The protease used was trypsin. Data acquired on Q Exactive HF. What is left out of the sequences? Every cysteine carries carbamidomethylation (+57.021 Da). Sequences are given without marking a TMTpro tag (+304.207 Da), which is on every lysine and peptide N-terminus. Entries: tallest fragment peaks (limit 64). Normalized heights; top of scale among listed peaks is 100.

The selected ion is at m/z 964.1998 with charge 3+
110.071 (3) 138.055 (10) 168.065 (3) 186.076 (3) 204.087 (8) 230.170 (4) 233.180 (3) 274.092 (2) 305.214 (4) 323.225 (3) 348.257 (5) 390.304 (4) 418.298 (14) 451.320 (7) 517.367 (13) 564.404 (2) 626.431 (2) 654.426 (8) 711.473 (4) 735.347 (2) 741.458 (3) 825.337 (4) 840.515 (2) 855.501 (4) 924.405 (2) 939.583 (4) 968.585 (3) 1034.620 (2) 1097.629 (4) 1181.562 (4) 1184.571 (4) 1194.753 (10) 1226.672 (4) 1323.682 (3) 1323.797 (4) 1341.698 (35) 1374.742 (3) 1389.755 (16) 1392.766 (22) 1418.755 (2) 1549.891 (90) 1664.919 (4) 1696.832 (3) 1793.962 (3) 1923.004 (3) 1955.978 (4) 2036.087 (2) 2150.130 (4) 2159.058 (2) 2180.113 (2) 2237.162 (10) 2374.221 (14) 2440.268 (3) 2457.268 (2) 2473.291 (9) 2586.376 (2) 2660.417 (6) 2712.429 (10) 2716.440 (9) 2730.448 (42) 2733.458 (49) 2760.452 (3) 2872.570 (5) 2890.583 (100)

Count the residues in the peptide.
19 residues.

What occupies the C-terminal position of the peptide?
K, lysine.

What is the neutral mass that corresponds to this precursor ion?
It is 2889.578 Da, since (m/z − 1.00728) × 3 gives that value.

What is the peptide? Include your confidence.
* LVHSNLEEDPEEVRVEFIK (0.99)

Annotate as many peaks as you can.
110.071,imm. H
305.214,whole tag
390.304,a1
418.298,b1
451.320,y1
517.367,b2
564.404,y2
626.431,a3
654.426,b3
711.473,y3
741.458,b4
840.515,y4
855.501,b5
939.583,y5
968.585,b6
1097.629,b7
1194.753,y7
1226.672,b8
1323.682,b9-18
1323.797,y8
1341.698,b9
1549.891,y10
1664.919,y11
1696.832,b12
1793.962,y12
1923.004,y13
2036.087,y14
2150.130,y15
2180.113,b16
2237.162,y16
2374.221,y17
2440.268,b18
2473.291,y18
2890.583,p

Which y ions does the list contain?
y1, y2, y3, y4, y5, y7, y8, y10, y11, y12, y13, y14, y15, y16, y17 and y18.

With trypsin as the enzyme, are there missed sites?
The missed-cleavage count is 1, with no cut after R14.

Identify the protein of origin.
Intraflagellar transport protein 22 homolog (Ift22, Q5FVJ7), residues 145 to 163.